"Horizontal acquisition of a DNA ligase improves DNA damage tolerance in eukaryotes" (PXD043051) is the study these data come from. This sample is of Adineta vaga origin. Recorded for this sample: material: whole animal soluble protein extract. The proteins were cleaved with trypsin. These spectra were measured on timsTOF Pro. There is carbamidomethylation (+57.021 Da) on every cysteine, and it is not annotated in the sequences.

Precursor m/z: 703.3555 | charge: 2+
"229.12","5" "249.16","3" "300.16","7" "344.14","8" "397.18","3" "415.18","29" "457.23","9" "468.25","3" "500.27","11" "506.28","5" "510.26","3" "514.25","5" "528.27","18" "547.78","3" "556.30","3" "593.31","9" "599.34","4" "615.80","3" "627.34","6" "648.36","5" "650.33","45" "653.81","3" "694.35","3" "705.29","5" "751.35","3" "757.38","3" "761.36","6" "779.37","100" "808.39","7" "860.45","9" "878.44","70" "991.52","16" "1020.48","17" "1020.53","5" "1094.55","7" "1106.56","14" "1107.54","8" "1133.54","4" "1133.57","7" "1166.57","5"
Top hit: ADLDLVEGSMTVR
Assignment confidence: confident
PTMs: none
Formula: C58H100N16O22S
Calculated monoisotopic mass: 1404.6919 Da
Bond coverage: 7 of 12
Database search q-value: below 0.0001
Order not shown by the fragments: A1-L3, M10-R13
Annotated peaks: internal-DL 229.12, b3+ 300.16, internal-DLD 344.14, b4-H2O+ 397.18, b4+ 415.18, internal-DLDL 457.23, a5+ 500.27, y4+ 506.28, b5-H2O+ 510.26, b5+ 528.27, y5+ 593.31, a6+ 599.34, b6+ 627.34, y6+ 650.33, precursor-H2O++ 694.35, y7-H2O+ 761.36, y7+ 779.37, y8+ 878.44, y9+ 991.52, y10+ 1106.56